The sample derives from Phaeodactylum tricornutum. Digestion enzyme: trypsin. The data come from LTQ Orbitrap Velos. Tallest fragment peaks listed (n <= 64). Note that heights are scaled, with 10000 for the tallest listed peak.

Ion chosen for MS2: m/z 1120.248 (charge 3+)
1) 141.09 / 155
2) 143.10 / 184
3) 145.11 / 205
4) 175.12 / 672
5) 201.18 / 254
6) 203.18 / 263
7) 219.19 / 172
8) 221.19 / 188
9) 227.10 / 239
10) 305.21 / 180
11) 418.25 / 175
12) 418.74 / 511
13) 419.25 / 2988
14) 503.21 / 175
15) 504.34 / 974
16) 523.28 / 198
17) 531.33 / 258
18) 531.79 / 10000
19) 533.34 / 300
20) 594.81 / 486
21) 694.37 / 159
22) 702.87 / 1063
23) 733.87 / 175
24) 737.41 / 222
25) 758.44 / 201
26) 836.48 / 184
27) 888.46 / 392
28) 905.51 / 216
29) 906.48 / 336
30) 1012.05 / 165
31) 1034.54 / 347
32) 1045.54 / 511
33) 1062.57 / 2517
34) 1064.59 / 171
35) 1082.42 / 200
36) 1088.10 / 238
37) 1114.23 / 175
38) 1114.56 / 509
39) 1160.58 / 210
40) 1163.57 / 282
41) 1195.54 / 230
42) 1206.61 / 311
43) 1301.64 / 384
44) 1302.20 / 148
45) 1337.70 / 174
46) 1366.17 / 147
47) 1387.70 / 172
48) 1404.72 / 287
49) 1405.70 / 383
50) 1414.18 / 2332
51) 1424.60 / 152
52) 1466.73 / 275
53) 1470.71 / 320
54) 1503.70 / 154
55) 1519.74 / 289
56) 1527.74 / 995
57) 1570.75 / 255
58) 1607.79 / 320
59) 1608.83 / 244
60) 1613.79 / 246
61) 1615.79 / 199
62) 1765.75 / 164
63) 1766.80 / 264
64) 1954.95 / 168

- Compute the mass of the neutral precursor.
  3357.722 Da, calculated as (m/z − 1.00728) × 3.

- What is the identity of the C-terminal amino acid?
  R, arginine.

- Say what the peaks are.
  {"y1 +R": 175.12, "y6": 737.41, "y7 +V": 836.48, "y7 2+": 418.74, "y9 +PE": 1062.57, "y9 2+": 531.79, "y12 +QVD": 1404.72, "y12 2+": 702.87, "y13 +D": 1519.74, "y24 2+": 1414.18, "y25 2+ +I": 1470.71, "b1 +(itraq8)-N": 419.25, "b4 +IPE": 758.44, "b5 +F": 905.51, "b6 +E": 1034.54, "b8 +TA": 1206.61, "b10 +ME": 1466.73, "b11 +F": 1613.79, "b14 +ILD": 1954.95, "y9-NH3": 1045.54, "y9-NH3 2+": 523.28, "y10-NH3": 1160.58, "y12-NH3": 1387.70, "y14-NH3": 1615.79, "a2": 504.34, "p-H2O 3+": 1114.23, "p-NH3 3+": 1114.56, "int. PE": 227.10, "int. PEFE": 503.21}

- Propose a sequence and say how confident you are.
  #1 (itraq8)-NIPEFETAMEFILDQVDPEVAATYRR, 90%

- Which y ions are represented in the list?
  y1, y6, y7, y9, y12, y13, y24 and y25.

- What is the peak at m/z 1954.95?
  m/z 1954.95 is due to b14, that is, the first 14 residues (NIPEFETAMEFILD), charge 1+.

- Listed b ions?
  b1, b4, b5, b6, b8, b10, b11 and b14.